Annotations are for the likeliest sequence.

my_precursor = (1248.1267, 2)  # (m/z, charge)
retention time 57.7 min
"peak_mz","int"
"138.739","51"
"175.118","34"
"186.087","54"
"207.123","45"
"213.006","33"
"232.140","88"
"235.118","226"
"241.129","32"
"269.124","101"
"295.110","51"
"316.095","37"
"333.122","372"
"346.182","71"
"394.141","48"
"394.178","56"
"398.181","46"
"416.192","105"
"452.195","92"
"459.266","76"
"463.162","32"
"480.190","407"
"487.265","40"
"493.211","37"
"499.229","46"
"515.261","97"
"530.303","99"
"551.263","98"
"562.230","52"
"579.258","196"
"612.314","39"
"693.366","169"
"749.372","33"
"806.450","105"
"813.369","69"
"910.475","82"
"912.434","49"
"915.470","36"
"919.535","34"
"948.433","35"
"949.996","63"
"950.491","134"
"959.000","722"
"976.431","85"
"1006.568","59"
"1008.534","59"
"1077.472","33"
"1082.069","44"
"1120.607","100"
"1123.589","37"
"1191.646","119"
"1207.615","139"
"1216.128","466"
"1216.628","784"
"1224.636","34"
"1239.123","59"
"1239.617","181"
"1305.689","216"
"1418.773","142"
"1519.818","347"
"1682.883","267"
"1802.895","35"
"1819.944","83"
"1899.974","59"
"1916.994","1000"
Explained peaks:
- y1 +R, 175.12
- y2 +G, 232.14
- y3 +N, 346.18
- y4 +L, 459.27
- y5 +A, 530.30
- y6 +Y, 693.37
- y7 +I, 806.45
- y8 +I, 919.54
- y9 +S, 1006.57
- y10 +N, 1120.61
- y11 +A, 1191.65
- y12 +N, 1305.69
- y13 +L, 1418.77
- y14 +T, 1519.82
- y15 +Y, 1682.88
- y16 +H, 1819.94
- y16(2+), 910.48
- y17 +P, 1916.99
- y17(2+), 959.00
- y18(2+) +V, 1008.53
- y19(2+) +F, 1082.07
- b2 +NA, 186.09
- b3 +M[Oxidation], 333.12
- b4 +F, 480.19
- b5 +V, 579.26
- b7 +PH, 813.37
- b8 +Y, 976.43
- b9 +T, 1077.47
- b16, 1802.90
- y17-NH3, 1899.97
- y17-H2O(2+), 950.00
- y17-NH3(2+), 950.49
- b3-CH4SO, 269.12
- b3-NH3, 316.10
- b4-CH4SO, 416.19
- b4-NH3, 463.16
- b5-CH4SO, 515.26
- b5-NH3, 562.23
- b6-CH4SO, 612.31
- b7-CH4SO, 749.37
- b8-CH4SO, 912.43
- a4, 452.20
- a5, 551.26
- a8, 948.43
- parent-CH4SO(2+), 1216.13
- parent-H2O(2+), 1239.12
- parent-NH3(2+), 1239.62
- internal-PH-CO, 207.12
- internal-PH, 235.12
- internal-M[Oxidation]F, 295.11
- internal-M[Oxidation]FV, 394.18
- internal-PHY, 398.18
- internal-PHYT, 499.23
- parent-CH4SO(2+) iso1, 1216.63
Peptide call: NAM[Oxidation]FVPHYTLNANSIIYALNGR, near certain, 99%
Chemical formula: C112H171N31O32S; Calculated mass: 2494.2427 Da; Precursor mass error: -1.5 ppm; Bonds covered: 20 of 21; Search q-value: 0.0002; Organism: Glycine max; Measured neutral mass: 2494.239 Da; Residues whose order the peaks leave open: N1-A2

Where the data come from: Sample conditions: organism: Glycine max; material: soybean protein isolate; extract: alkaline extraction, acid precipitation, soluble at pH 7.2, ultrafiltration 3 kDa. Proteolysis: trypsin. These are HCD spectra acquired on Orbitrap Exploris 480.